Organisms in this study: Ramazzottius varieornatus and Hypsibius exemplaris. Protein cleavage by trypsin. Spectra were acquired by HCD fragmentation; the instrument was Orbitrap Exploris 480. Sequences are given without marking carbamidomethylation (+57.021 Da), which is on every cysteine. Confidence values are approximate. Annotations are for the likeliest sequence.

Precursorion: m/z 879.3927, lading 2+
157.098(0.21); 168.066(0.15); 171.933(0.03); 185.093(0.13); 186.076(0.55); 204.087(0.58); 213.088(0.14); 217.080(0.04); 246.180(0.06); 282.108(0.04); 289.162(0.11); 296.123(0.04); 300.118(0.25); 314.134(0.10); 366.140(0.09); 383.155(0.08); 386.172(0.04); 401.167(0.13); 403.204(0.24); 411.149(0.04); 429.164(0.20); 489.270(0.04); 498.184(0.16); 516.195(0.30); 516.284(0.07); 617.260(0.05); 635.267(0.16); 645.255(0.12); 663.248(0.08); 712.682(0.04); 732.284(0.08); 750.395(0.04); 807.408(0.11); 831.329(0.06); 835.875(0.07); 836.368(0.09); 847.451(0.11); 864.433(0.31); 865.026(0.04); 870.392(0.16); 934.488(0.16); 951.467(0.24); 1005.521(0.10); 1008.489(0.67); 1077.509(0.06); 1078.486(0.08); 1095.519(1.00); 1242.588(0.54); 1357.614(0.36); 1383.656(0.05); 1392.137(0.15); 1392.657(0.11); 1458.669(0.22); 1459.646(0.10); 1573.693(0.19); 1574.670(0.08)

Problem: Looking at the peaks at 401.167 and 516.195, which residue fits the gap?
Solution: With a residue mass of 115.027, aspartate (D) matches the gap of 115.028.

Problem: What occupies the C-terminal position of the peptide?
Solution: R (arginine).

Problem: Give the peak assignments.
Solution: y12 at 1095.519, y11 at 1008.489, y13 at 1242.588, y14 at 1357.614, y9 at 864.433, b5 at 516.195, b3 at 300.118, y10 at 951.467, y4 at 403.204, y15 at 1458.669, a2 at 157.098, internal-PDTD at 429.164, y16 at 1573.693, b5-H2O at 498.184, parent-H2O(2+) at 870.392, internal-PD at 213.088, b2 at 185.093, b4 at 401.167, b6-H2O at 645.255, y3 at 289.162, y8 at 807.408, internal-PDT at 314.134, y12-NH3 at 1078.486, b7-H2O at 732.284, b4-H2O at 383.155, y5 at 516.284, y17(2+) at 835.875, y12-H2O at 1077.509, internal-PDT-H2O at 296.123, y7 at 750.395, internal-DT at 217.080, b3-H2O at 282.108

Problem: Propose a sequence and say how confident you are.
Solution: SPDTDFSGSGGSFINGGR
Match confidence: 0.99

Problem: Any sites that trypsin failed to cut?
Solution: None.

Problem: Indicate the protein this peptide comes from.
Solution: Uncharacterized protein (RvY_16731, A0A1D1W5U3, Ramazzottius varieornatus), residues 27 to 44.

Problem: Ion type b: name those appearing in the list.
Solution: b2, b3, b4 and b5.

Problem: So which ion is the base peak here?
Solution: The ion at m/z 1095.519 is y12, corresponding to the last 12 residues (SGSGGSFINGGR), charge 1+.